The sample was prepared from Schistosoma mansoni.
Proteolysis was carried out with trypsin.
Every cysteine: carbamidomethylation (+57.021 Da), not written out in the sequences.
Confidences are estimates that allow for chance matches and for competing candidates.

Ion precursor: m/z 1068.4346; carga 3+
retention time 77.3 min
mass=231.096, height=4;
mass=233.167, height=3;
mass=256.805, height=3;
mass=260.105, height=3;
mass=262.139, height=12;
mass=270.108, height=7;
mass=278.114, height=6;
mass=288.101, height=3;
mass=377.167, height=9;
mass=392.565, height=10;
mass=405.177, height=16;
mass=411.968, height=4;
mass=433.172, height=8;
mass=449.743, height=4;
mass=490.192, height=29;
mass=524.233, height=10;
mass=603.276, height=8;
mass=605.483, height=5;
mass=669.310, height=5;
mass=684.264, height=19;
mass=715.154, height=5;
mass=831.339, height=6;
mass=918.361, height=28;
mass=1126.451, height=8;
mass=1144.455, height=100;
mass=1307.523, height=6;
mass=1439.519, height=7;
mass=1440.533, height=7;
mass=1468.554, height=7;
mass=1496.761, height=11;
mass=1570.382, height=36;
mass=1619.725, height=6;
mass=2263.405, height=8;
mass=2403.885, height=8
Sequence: ETGYGLFTSMFHDSYCYPESFCFDDK
Assignment confidence: 90%
PTMs: only the fixed ones
Mass error: +4.6 ppm
Backbone bonds with an ion: 9 of 25
Protein: Alpha-mannosidase (A0A3Q0KLW3)
Protein's organism: Schistosoma mansoni
Observed mass: 3202.282 Da
Residues whose order the peaks leave open: E1-T2, G3-C16, P18-E19, D25-K26
Labelled peaks: 1144.455 is y9, 490.192 is b5-H2O, 918.361 is y7, 684.264 is y5, 262.139 is y2, 524.233 is y4, 377.167 is y3, 433.172 is b4-H2O, 603.276 is b6-H2O, 1126.451 is y9-H2O, 270.108 is b3-H2O, 278.114 is internal-GYG, 831.339 is y6, 1307.523 is y10, 231.096 is b2